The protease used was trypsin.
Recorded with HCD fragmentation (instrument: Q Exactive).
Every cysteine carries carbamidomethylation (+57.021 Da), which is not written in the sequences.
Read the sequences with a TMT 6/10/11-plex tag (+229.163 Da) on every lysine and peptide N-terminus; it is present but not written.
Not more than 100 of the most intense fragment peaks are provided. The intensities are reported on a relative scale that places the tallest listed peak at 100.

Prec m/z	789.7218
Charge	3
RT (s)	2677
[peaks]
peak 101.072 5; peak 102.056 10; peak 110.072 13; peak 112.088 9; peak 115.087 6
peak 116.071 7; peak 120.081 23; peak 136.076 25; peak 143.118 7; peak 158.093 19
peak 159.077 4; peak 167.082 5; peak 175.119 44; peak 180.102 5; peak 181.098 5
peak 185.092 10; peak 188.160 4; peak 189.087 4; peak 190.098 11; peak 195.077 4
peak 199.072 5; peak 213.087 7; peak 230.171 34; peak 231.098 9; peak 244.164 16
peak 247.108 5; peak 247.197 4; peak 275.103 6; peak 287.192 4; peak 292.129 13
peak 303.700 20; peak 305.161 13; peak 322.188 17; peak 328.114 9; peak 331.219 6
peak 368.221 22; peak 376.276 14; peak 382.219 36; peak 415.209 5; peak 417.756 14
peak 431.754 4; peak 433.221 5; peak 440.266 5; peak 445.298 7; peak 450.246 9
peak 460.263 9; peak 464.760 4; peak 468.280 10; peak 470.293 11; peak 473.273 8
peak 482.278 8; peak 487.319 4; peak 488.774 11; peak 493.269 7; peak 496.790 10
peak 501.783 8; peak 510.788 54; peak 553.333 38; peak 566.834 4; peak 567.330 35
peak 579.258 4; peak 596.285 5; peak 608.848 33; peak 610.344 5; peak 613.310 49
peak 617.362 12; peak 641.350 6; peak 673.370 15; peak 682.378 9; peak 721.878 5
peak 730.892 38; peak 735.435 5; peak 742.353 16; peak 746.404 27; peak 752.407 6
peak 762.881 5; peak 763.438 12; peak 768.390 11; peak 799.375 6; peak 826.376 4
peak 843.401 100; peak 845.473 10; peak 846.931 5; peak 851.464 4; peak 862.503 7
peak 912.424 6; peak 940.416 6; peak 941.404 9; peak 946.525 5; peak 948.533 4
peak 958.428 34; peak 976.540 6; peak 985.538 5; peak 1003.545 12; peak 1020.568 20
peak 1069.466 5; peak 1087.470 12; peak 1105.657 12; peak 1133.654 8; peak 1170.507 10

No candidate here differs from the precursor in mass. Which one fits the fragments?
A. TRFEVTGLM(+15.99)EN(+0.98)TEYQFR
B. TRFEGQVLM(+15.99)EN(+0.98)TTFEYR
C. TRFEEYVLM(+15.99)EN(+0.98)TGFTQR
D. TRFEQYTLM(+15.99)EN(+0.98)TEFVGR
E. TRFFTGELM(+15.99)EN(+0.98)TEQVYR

Result: A, TRFEVTGLM(+15.99)EN(+0.98)TEYQFR.

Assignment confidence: 99%
Identified fragments:
843.40 → y6
510.79 → b7^2+
613.31 → y4
175.12 → y1
382.22 → b4^2+
567.33 → b8^2+
230.17 → intact tag
958.43 → y7
746.40 → b4-17
136.08 → Y immonium
120.08 → F immonium
1020.57 → b7
158.09 → y1-17
322.19 → y2
244.16 → b2^2+
742.35 → y5
292.13 → int YQ
305.16 → y2-17
1087.47 → y8
1003.55 → b7-17
1105.66 → a8
617.36 → b3-17
763.44 → b4
768.39 → prec-64^3+
470.29 → b2-17
102.06 → E immonium
1170.51 → y9-64
845.47 → b5-17
231.10 → int TE
112.09 → R-17 immonium
450.25 → y3
941.40 → y7-17
482.28 → b6^2+
501.78 → b7-18^2+
473.27 → b6-18^2+
1133.65 → b8
213.09 → int TE-18
862.50 → b5
331.22 → b1
940.42 → y7-18
433.22 → y3-17
762.88 → b11^2+
596.29 → y4-17
101.07 → Q immonium
946.53 → b6-17
735.44 → a4
1069.47 → y8-18
159.08 → int TG
487.32 → b2
431.75 → b5^2+
826.38 → y6-17